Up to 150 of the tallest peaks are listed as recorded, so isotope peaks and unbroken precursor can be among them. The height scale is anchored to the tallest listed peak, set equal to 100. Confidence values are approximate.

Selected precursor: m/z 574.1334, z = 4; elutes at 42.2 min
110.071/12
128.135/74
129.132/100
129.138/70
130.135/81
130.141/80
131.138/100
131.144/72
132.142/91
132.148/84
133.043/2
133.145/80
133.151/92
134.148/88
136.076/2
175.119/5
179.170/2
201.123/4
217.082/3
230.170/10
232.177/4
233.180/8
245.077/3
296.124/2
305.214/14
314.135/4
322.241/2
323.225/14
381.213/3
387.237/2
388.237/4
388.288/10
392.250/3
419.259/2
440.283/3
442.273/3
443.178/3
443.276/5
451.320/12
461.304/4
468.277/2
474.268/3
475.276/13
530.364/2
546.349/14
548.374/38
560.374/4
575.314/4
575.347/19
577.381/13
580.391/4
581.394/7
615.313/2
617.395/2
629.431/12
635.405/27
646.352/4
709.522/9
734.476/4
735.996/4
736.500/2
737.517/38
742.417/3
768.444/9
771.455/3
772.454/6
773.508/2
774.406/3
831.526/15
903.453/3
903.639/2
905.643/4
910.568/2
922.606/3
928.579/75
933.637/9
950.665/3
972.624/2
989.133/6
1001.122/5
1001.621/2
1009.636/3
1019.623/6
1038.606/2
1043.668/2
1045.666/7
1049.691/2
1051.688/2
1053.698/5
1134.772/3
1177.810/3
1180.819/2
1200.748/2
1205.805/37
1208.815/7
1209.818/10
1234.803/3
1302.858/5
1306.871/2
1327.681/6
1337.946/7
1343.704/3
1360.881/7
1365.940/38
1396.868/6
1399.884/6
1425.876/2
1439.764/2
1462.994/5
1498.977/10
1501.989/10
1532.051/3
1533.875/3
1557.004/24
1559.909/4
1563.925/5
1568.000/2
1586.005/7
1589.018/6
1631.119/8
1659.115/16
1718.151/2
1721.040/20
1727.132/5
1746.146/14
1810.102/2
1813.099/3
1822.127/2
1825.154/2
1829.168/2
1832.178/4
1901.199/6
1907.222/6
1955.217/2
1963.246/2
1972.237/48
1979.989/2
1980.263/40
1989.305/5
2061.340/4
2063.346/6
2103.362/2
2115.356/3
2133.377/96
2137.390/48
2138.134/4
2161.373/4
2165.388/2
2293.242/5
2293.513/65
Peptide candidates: {"[TMTpro]-K[TMTpro]PVK[TMTpro]PPVSPK[TMTpro]": 0.99}
Modifications: a TMTpro tag on the N-terminus, a TMTpro tag on K1, a TMTpro tag on K4 and a TMTpro tag on K10
Calculated mass: 2292.5039 Da
Intensity explained: 66%
Order not shown by the fragments: P2-V3
Fragment assignments:
128.135	tag reporter
129.132	tag reporter
129.138	tag reporter
130.135	tag reporter
130.141	tag reporter
131.138	tag reporter
131.144	tag reporter
132.142	tag reporter
132.148	tag reporter
133.145	tag reporter
133.151	tag reporter
134.148	tag reporter
305.214	whole tag
381.213	internal PPVS
451.320	y1+
530.364	y2-H2O+
548.374	y2+
617.395	y3-H2O+
629.431	internal PVK[TMTpro]
635.405	y3+
709.522	a1+
734.476	y4+
737.517	b1+
831.526	y5+
905.643	a3+
910.568	y6-H2O+
922.606	internal PVK[TMTpro]PPV
928.579	y6+
933.637	b3+
1337.946	a4+
1360.881	y7+
1365.940	b4+
1462.994	b5+
1557.004	y9+
1631.119	a7+
1659.115	b7+
1718.151	a8+
1746.146	b8+
2293.513	parent+

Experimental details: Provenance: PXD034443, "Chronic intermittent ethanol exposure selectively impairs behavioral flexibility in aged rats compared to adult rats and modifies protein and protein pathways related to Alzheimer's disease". This sample is of Rattus norvegicus origin. Sample details: material: hippocampus; time: aged (70 weeks old at start); tmt mix: ethanol gavage and water gavage rats; fraction: 3. The protease used was trypsin. Analysis was carried out on Q Exactive HF.